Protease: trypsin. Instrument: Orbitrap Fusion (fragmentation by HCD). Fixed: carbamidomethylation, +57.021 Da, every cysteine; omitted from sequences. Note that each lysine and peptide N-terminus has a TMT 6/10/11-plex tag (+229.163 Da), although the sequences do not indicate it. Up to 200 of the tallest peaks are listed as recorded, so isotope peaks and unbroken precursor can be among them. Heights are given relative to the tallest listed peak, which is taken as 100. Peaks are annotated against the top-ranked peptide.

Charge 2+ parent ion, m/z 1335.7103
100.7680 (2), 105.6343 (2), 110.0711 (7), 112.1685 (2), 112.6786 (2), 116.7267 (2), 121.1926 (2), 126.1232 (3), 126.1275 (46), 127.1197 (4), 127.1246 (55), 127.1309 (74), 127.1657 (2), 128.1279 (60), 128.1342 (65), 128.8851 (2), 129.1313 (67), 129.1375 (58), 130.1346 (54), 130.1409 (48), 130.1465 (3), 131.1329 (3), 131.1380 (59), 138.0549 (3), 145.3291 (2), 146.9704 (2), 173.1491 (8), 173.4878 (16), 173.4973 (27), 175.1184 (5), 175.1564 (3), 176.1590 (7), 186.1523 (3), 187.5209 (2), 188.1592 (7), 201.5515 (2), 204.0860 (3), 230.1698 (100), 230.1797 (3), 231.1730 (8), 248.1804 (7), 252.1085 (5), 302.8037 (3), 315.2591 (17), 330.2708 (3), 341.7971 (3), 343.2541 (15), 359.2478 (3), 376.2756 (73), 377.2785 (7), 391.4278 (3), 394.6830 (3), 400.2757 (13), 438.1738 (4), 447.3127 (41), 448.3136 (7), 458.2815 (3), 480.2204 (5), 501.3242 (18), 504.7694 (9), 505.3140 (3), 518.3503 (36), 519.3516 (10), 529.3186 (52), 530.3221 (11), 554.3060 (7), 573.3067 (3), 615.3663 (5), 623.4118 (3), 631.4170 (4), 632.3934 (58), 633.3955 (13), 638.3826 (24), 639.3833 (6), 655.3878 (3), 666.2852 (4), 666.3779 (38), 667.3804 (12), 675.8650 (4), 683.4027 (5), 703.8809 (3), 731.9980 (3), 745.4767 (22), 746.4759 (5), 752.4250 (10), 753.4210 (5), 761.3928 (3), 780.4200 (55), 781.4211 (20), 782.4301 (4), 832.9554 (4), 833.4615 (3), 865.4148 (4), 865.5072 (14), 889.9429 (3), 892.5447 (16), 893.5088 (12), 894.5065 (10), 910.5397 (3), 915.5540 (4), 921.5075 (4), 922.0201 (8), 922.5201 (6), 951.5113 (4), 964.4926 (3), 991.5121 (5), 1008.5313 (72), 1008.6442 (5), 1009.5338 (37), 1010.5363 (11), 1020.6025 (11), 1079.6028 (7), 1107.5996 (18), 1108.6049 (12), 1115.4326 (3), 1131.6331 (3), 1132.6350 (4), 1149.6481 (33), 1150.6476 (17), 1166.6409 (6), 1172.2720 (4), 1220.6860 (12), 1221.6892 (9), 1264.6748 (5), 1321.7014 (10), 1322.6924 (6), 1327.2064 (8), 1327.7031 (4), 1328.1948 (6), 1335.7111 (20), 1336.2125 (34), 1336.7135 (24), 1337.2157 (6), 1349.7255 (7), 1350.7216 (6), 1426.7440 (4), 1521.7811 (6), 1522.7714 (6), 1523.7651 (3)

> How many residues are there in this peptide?
The peptide is 20 residues long.

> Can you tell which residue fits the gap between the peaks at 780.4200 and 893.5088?
With a residue mass of 113.0841, leucine or isoleucine (L/I) matches the gap of 113.0888.

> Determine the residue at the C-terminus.
K, lysine.

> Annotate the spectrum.
110.0711 is immonium H | 126.1232 is reporter | 126.1275 is reporter | 127.1197 is reporter | 127.1246 is reporter | 127.1309 is reporter | 128.1279 is reporter | 128.1342 is reporter | 129.1313 is reporter | 129.1375 is reporter | 130.1346 is reporter | 130.1409 is reporter | 130.1465 is reporter | 131.1329 is reporter | 131.1380 is reporter | 230.1698 is whole tag | 231.1730 is whole tag isotope | 252.1085 is internal HN | 315.2591 is a1 | 343.2541 is b1 | 359.2478 is y1-NH3 | 376.2756 is y1 | 377.2785 is y1 isotope | 400.2757 is b2 | 438.1738 is internal GEHN | 447.3127 is y2 | 448.3136 is y2 isotope | 480.2204 is internal HNID | 501.3242 is a3 | 518.3503 is y3 | 519.3516 is y3 isotope | 529.3186 is b3 | 530.3221 is b3 isotope | 615.3663 is y4-NH3 | 632.3934 is y4 | 633.3955 is y4 isotope | 638.3826 is a4 | 639.3833 is a4 isotope | 666.3779 is b4 | 667.3804 is b4 isotope | 703.8809 is b11++ | 745.4767 is y5 | 746.4759 is y5 isotope | 752.4250 is a5 | 761.3928 is b12++ | 780.4200 is b5 | 781.4211 is b5 isotope | 782.4301 is b5 2nd isotope | 865.5072 is a6 | 889.9429 is b14++ | 892.5447 is y6 | 893.5088 is b6 | 894.5065 is b6 isotope | 991.5121 is b7-NH3 | 1008.5313 is b7 | 1009.5338 is b7 isotope | 1010.5363 is b7 2nd isotope | 1020.6025 is y7 | 1079.6028 is a8 | 1107.5996 is b8 | 1108.6049 is b8 isotope | 1131.6331 is y8-H2O | 1132.6350 is y8-H2O isotope | 1149.6481 is y8 | 1150.6476 is y8 isotope | 1220.6860 is b9 | 1221.6892 is b9 isotope | 1264.6748 is y9 | 1321.7014 is y10 | 1327.2064 is precursor-NH3++ | 1327.7031 is precursor-NH3++ isotope | 1328.1948 is precursor-NH3++ 2nd isotope | 1335.7111 is precursor++ | 1336.2125 is precursor++ isotope | 1336.7135 is precursor++ 2nd isotope | 1337.2157 is precursor++ 3rd isotope | 1349.7255 is b10 | 1350.7216 is b10 isotope | 1521.7811 is b12 | 1522.7714 is b12 isotope | 1523.7651 is b12 2nd isotope

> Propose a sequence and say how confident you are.
LGEHNIDVLEGN(+0.98)EQFINAAK
Match confidence: 0.99

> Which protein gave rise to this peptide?
Trypsin (P00761), residues 58 to 77; number of other genes with the same peptide: 2.

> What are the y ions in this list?
y1, y2, y3, y4, y5, y6, y7, y8, y9 and y10.

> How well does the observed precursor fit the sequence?
Expected m/z 1335.7106; deviation -0.2 ppm.

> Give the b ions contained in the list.
b1, b2, b3, b4, b5, b6, b7, b8, b9, b10, b11, b12 and b14.